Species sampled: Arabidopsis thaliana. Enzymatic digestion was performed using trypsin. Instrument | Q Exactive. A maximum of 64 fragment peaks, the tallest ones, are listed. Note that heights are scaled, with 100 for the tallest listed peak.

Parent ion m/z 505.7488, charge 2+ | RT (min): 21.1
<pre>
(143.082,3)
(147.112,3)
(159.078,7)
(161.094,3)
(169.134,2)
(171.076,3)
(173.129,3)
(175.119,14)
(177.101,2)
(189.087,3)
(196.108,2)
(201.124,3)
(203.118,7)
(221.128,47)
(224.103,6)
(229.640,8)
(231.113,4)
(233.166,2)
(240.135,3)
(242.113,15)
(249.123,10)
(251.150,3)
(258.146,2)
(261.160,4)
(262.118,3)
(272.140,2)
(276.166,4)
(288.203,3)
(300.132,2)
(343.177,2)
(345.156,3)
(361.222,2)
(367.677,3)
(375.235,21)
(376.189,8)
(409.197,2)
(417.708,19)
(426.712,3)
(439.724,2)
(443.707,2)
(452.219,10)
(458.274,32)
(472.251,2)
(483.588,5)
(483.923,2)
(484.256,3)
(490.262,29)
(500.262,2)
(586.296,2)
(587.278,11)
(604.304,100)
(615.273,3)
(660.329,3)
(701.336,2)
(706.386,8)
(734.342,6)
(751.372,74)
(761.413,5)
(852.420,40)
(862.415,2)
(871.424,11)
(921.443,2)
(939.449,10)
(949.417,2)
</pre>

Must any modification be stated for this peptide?
The answer is no.

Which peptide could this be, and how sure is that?
ASTFNDSLR [99%]

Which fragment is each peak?
- b2, 159.078
- internal ST-H2O, 171.076
- internal SL-CO, 173.129
- y1, 175.119
- internal ST, 189.087
- internal SL, 201.124
- internal TF-CO, 221.128
- internal TF-H2O, 231.113
- b3-H2O, 242.113
- internal TF, 249.123
- internal FN, 262.118
- y2, 288.203
- y6-NH3²⁺, 367.677
- y3, 375.235
- y6²⁺, 376.189
- y7-H2O²⁺, 417.708
- y7²⁺, 426.712
- y4-H2O, 472.251
- y4, 490.262
- y5-H2O, 586.296
- y5-NH3, 587.278
- y5, 604.304
- y6-NH3, 734.342
- y6, 751.372
- y7, 852.420
- y8-H2O, 921.443
- y8, 939.449

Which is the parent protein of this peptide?
Uncharacterized protein At2g15860 (Q9XIL7), residues 502 to 510; the same sequence is also encoded elsewhere (other genes: 2).

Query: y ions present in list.
y1, y2, y3, y4, y5, y6, y7 and y8.

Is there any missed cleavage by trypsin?
None were missed.